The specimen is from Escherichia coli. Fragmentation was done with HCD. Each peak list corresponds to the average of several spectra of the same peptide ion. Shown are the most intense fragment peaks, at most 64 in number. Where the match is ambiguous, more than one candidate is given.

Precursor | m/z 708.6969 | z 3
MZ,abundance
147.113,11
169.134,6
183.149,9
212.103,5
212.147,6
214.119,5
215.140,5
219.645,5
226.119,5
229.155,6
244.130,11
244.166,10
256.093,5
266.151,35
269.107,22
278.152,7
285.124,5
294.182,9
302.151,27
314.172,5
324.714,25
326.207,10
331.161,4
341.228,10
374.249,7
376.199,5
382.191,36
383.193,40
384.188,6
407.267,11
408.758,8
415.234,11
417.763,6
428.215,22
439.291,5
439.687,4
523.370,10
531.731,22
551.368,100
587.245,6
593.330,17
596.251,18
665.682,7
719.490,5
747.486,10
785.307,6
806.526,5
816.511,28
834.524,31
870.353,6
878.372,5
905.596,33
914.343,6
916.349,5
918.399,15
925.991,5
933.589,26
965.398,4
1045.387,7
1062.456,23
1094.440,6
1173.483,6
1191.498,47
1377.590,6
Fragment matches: 147.113 [y1] | 278.152 [y2] | 870.353 [y5] | 1094.440 [y7] | 1191.498 [y8] | 596.251 [y8²⁺] | 1377.590 [y10] | 341.228 [b3] | 219.645 [b4²⁺] | 551.368 [b5] | 324.714 [b6²⁺] | 747.486 [b7] | 374.249 [b7²⁺] | 834.524 [b8] | 417.763 [b8²⁺] | 933.589 [b9] | 1173.483 [y8-H2O] | 587.245 [y8-H2O²⁺] | 816.511 [b8-H2O] | 408.758 [b8-H2O²⁺] | 523.370 [a5] | 719.490 [a7] | 806.526 [a8] | 905.596 [a9] | 407.267 [int(PLPV)] | 914.343 [int(PSHC(+305.07)AL)]
Likeliest peptide: RALPLPVSVPSHC(+305.07)ALMK
Reliability: 0.99
Next best: none found
Modified residues: glutathionylation on C13
Backbone bonds with an ion: 11 of 16
Source protein: Malonyl CoA-acyl carrier protein transacylase (fabD, P0AAI9)
Species: Escherichia coli